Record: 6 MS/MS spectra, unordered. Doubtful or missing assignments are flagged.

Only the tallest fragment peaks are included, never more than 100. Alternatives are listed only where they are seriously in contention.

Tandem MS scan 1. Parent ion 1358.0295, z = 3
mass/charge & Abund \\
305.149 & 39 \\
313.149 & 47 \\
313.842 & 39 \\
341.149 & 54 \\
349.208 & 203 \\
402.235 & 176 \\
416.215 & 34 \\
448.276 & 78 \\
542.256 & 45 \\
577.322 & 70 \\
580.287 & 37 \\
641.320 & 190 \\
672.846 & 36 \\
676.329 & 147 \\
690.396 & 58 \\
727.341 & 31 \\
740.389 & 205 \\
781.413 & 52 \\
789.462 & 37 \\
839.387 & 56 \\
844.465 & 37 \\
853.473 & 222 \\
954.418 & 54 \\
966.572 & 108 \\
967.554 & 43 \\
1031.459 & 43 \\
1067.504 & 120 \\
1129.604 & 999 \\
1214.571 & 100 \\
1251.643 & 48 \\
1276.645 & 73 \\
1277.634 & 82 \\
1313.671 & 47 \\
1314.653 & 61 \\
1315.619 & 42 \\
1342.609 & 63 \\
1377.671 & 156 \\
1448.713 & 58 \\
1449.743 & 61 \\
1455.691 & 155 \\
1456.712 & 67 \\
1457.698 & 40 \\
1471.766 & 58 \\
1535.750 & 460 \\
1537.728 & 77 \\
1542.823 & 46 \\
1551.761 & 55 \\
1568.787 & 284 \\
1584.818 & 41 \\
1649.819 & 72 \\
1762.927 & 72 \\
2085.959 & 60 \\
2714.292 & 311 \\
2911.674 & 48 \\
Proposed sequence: GFTEQIYDIFQLLPQSTQ(+0.98)VVLLSATM(+15.99)PQDVLEVTTK isolated at M+2
Probability: 50%
Runners-up: GFTEQIYDIFQLLPQ(+0.98)STQVVLLSATM(+15.99)PQDVLEVTTK isolated at M+2 - 35%; GFTEQIYDIFQLLPQSTQVVLLSATM(+15.99)PQDVLEVTTK isolated at M+3 - 5%
The 1 Da shift has two readings: isotope or deamidation.
Peak labels (top candidate):
349.208 → y3
448.276 → y4
577.322 → y5
690.396 → y6
789.462 → y7
1129.604 → y10
1276.645 → y11
1377.671 → y12
1448.713 → y13
1535.750 → y14
1251.643 → y23^2+
676.329 → b6
839.387 → b7
954.418 → b8
1067.504 → b9
1214.571 → b10
1342.609 → b11
1455.691 → b12
1568.787 → b13
1551.761 → b13-NH3
313.149 → int. PQS

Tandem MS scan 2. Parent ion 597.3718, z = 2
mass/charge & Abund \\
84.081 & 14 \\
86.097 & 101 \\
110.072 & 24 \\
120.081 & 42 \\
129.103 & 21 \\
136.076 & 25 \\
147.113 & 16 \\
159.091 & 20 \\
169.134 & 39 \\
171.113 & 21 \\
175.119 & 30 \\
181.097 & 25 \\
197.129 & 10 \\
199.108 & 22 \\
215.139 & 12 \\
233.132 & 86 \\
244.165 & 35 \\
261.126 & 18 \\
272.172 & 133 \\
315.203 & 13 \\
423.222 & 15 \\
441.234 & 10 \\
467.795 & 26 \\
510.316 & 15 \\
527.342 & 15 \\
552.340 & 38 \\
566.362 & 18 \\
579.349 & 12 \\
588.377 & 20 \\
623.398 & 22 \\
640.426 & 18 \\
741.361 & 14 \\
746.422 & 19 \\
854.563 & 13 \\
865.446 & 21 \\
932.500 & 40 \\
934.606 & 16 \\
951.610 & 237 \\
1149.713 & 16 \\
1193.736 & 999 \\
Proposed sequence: (+27.99)-TLPTLIVRPR
Probability: 80%
Peak labels:
175.119 → y1
272.172 → y2
527.342 → y4
640.426 → y5
854.563 → y7
951.610 → y8
441.234 → b4
510.316 → b9^2+
623.398 → y5-NH3
467.795 → y8-NH3^2+
423.222 → b4-H2O
215.139 → a2
1193.736 → p
86.097 → Imm-L/I

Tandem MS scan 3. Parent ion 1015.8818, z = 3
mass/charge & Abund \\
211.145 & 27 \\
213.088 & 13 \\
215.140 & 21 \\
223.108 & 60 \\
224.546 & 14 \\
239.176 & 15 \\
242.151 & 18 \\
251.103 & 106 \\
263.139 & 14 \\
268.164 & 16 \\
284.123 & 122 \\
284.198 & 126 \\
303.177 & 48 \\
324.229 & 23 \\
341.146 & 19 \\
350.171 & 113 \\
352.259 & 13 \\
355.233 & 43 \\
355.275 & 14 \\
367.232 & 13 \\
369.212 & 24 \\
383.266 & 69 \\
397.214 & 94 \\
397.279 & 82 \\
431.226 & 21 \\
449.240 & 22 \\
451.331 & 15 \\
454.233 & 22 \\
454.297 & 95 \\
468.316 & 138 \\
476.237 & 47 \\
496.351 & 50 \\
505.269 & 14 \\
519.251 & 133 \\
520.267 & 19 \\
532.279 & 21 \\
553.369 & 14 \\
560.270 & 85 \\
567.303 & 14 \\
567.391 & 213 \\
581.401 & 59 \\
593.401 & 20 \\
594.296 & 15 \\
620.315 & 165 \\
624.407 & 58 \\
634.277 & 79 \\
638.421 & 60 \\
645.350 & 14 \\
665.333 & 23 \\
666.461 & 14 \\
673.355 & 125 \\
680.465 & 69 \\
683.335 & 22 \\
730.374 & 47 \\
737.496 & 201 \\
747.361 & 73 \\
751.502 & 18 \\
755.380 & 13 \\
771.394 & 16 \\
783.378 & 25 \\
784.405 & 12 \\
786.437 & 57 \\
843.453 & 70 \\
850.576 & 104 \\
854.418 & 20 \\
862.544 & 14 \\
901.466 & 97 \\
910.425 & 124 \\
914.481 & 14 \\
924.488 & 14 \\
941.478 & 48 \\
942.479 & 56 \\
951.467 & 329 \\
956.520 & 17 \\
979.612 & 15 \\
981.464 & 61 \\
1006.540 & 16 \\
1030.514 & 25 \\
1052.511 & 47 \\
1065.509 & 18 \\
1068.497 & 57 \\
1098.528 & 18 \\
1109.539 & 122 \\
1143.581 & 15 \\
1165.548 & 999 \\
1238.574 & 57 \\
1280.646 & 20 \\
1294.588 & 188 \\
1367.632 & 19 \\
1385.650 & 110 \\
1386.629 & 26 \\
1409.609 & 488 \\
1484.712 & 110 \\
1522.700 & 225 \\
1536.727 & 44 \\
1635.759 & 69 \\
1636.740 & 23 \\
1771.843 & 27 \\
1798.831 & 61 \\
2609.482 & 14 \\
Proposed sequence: VAIVLALGIPADIYLIDEPSAYLDSEQR isolated at M+1
Probability: 99%
Mods: none | Calculated monoisotopic mass: 3043.6118 Da | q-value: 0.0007
Peak labels:
303.177 → y2
519.251 → y4
634.277 → y5
747.361 → y6
910.425 → y7
981.464 → y8
1068.497 → y9
1165.548 → y10
1294.588 → y11
1409.609 → y12
1522.700 → y13
1798.831 → y15
284.198 → b3
383.266 → b4
496.351 → b5
567.391 → b6
680.465 → b7
737.496 → b8
850.576 → b9
211.145 → int. IP
242.151 → int. ALG
268.164 → int. GIP
284.123 → int. PAD
355.233 → int. LALG
397.279 → int. AIVL
532.279 → int. PSAYL
560.270 → int. PADIY
673.355 → int. PADIYL

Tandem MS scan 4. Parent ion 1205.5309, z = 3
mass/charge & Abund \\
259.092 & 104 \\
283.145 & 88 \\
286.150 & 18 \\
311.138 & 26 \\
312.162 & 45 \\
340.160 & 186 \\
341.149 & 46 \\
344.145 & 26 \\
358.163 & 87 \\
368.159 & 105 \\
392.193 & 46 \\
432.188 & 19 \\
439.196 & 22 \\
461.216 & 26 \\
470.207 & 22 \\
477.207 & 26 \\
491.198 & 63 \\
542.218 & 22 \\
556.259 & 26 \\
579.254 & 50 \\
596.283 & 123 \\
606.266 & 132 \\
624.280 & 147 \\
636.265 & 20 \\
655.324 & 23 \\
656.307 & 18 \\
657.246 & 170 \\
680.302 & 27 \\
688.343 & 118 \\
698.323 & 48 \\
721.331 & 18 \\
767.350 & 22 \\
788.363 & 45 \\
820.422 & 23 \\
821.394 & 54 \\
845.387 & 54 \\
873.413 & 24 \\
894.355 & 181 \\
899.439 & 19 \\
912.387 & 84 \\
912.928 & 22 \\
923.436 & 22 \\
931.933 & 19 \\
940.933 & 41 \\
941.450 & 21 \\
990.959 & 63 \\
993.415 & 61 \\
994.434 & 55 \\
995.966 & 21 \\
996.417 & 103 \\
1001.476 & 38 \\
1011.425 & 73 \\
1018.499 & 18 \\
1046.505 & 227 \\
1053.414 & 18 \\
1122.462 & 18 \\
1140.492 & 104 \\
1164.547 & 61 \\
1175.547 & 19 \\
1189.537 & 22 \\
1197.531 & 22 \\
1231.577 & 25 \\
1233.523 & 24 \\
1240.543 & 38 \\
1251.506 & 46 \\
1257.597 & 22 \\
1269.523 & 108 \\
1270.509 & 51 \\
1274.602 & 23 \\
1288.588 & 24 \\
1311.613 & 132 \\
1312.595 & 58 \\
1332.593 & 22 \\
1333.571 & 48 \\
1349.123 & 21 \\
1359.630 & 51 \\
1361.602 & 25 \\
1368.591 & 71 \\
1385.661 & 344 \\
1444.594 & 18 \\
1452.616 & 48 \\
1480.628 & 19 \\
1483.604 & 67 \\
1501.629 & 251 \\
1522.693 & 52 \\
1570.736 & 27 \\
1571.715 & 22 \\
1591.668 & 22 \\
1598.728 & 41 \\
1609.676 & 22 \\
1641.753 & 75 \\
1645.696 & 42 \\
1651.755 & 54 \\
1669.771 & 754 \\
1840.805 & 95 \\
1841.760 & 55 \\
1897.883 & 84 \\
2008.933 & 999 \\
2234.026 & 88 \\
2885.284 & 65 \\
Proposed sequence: not identified

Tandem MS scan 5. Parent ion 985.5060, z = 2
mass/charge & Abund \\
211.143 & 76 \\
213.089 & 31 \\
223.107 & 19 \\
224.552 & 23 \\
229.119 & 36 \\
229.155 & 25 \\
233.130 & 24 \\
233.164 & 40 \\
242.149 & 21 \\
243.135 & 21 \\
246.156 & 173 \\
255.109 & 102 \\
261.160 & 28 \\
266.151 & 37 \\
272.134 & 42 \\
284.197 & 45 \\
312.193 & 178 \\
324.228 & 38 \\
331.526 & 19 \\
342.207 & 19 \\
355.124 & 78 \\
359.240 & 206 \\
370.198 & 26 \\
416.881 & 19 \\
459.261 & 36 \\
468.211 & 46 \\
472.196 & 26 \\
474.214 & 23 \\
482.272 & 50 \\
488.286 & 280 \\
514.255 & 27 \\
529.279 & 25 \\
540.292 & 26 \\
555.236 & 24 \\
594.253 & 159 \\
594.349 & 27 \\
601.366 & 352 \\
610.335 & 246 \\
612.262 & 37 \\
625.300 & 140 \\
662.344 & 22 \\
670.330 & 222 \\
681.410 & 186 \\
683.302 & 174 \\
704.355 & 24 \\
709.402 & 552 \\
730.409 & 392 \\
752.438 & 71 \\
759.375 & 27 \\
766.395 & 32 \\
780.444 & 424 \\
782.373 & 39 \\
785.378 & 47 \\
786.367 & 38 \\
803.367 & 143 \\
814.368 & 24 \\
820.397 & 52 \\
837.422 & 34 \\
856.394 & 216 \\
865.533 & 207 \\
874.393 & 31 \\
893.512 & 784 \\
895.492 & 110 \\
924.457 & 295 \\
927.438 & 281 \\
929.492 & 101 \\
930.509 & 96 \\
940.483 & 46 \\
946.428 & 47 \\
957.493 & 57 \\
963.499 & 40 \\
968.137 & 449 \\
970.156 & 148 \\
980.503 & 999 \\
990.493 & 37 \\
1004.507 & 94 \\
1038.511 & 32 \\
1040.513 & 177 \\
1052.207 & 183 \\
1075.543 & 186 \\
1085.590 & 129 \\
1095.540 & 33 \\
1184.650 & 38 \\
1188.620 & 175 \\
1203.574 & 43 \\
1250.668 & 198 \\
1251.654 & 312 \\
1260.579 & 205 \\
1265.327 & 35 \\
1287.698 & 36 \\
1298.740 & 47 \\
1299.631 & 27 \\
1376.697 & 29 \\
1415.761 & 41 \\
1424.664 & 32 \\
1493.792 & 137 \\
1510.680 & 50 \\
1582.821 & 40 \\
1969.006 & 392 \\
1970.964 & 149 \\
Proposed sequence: (+27.99)-NDPLSGAVIAAIM(+15.99)QEAGLR
Probability: 40%
Peak labels:
820.397 → y7
1004.507 → y9
1075.543 → y10
1188.620 → y11
1287.698 → y12
1415.761 → y14
355.124 → b3
468.211 → b4
555.236 → b5
612.262 → b6
683.302 → b7
782.373 → b8
803.367 → y7-NH3
529.279 → y10-H2O^2+
594.253 → b6-H2O

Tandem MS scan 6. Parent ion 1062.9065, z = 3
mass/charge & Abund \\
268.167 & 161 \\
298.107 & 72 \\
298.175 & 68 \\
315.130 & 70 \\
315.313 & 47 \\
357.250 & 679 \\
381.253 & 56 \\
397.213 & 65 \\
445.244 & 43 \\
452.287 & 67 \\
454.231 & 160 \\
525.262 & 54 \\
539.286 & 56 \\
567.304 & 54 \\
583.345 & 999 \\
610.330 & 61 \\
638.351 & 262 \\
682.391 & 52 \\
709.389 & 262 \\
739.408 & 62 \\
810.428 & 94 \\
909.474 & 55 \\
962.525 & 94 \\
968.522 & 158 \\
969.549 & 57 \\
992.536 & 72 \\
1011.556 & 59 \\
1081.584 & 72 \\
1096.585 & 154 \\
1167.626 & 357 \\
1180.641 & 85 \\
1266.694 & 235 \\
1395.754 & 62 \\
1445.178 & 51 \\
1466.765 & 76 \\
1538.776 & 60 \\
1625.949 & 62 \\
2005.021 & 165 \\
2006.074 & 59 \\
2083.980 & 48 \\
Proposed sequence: AADPVALATSIAVPAVEAAAEVAQTQGVPEPLK isolated at M+2
Probability: 90%
Mods: none | Calculated monoisotopic mass: 3183.7027 Da | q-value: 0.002
Peak labels:
357.250 → y3
583.345 → y5
968.522 → y9
1096.585 → y10
1167.626 → y11
1266.694 → y12
1395.754 → y13
1466.765 → y14
2005.021 → y20
454.231 → b5
525.262 → b6
638.351 → b7
709.389 → b8
810.428 → b9
1081.584 → b12
1180.641 → b13
992.536 → b11-H2O

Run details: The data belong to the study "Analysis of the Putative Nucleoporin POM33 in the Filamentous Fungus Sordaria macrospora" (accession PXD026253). The analysed material came from Sordaria macrospora. The study asks which proteins interact with the putative nucleoporin POM33 in Sordaria macrospora, and whether it anchors the STRIPAK complex. TagRFP-T pulldowns from a POM33-TagRFP-T complemented deletion strain were compared with a free TagRFP-T control strain, with three biological replicates in two independent experiments, followed by label-free quantification. Proteins were proteolysed with trypsin. Instrument used: Q Exactive HF. Note that fragments of known charge are reported as if singly charged.